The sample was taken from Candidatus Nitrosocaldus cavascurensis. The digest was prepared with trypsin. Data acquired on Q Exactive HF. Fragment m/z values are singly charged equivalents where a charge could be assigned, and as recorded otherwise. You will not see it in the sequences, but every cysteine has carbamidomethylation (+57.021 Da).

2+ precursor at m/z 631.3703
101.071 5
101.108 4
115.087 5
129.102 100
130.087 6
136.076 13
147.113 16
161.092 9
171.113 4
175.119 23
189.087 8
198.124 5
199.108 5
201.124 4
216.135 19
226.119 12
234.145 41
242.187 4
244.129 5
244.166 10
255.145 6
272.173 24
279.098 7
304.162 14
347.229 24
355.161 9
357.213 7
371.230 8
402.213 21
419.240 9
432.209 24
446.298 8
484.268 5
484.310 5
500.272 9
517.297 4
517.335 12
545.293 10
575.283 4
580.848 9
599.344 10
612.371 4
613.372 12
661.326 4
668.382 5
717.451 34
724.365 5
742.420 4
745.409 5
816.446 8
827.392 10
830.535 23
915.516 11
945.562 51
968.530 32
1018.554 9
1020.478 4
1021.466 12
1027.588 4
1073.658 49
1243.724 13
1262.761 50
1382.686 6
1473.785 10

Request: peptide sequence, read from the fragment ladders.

Precursor at m/z 631.3703 and 2+, hence neutral mass 1260.726 Da.

Reading from the C-terminal end, the y series starts at water plus a proton (19.018):
y1 147.113: +128.095 = K
y2 234.145: +87.032 = S
y3 347.229: +113.084 = L/I
y4 446.298: +99.069 = V
y5 517.335: +71.037 = A
y7 717.451: +200.116 = a gap that may be L/I + S, or T + V (this step gives no order)
y8 830.535: +113.084 = L/I
y9 945.562: +115.027 = D
y10 1073.658: +128.096 = K
From the last y ion to the whole peptide (MH+): 188.08 = a gap that may be G + M, or S + T (this step gives no order)

The b series is read from the N-terminus and starts from a proton (1.007):
b2 189.087: +188.080 = a gap that may be G + M, or S + T (this step gives no order)
b4 432.209: +243.122 = a gap that may be D + K, or R + S (this step gives no order)
b5 545.293: +113.084 = L/I
b7 745.409: +200.116 = a gap that may be L/I + S, or T + V (this step gives no order)
b8 816.446: +71.037 = A
b9 915.516: +99.070 = V
Step from the last b ion to MH+ less water: 328.21 = unidentified residues

Partial sequence: <gap 188.080>KDL<gap 200.116>AVLSK. L is written for L/I.

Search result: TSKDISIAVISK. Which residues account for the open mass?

Gap 188.080 -> TS (188.080)
Gap 200.116 -> SI (200.116)
Its calculated mass is 1260.729 Da, and the precursor gives 1260.726.

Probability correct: 0.99
Peaks accounted for: 147.113 y1 | 234.145 y2 | 347.229 y3 | 446.298 y4 | 517.335 y5 | 717.451 y7 | 830.535 y8 | 945.562 y9 | 1073.658 y10 | 580.848 y11^2+ | 189.087 b2 | 432.209 b4 | 545.293 b5 | 745.409 b7 | 816.446 b8 | 915.516 b9 | 129.102 y1-H2O | 130.087 y1-NH3 | 216.135 y2-H2O | 161.092 a2 | 517.297 a5 | 171.113 AV internal | 201.124 IS internal | 244.129 KD internal | 357.213 KDI internal | 371.230 SIAV internal | 101.108 immonium K